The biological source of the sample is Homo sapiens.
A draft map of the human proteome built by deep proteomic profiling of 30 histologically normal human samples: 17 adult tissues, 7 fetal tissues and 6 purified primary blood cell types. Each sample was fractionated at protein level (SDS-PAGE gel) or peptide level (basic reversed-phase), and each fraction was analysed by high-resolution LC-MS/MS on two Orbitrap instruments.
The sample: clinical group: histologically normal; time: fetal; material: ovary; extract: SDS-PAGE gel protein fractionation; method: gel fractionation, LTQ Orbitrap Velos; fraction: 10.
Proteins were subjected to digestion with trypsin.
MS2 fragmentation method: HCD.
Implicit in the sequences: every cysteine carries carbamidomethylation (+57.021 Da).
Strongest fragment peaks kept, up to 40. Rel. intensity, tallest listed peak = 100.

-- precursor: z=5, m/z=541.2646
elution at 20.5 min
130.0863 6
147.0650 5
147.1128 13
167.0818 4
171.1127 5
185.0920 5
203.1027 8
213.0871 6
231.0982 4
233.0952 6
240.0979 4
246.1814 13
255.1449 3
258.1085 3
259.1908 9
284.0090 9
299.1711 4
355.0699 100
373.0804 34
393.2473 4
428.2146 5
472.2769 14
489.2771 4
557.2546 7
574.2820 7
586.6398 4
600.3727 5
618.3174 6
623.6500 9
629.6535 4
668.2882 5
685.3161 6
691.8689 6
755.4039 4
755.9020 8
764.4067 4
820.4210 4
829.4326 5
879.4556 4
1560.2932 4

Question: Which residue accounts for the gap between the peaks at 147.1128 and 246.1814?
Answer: The gap equals 99.0686 and corresponds to valine (V), which has a residue mass of 99.0684.

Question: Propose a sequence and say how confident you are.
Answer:
- (ac)-KQEEQMETEQQNKDEGKKPEVK (prob. 99%)

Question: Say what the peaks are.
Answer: 130.0863 [y1-NH3]; 147.1128 [y1]; 171.1127 [b1]; 246.1814 [y2]; 299.1711 [b2]; 393.2473 [y7++]; 428.2146 [b3]; 472.2769 [y4]; 557.2546 [b4]; 586.6398 [y15+++]; 600.3727 [y5]; 629.6535 [y16+++]; 668.2882 [b5-NH3]; 685.3161 [b5]; 691.8689 [y12-NH3++]; 755.4039 [y13-H2O++]; 755.9020 [y13-NH3++]; 764.4067 [y13++]; 820.4210 [y14-NH3++]; 879.4556 [y15++]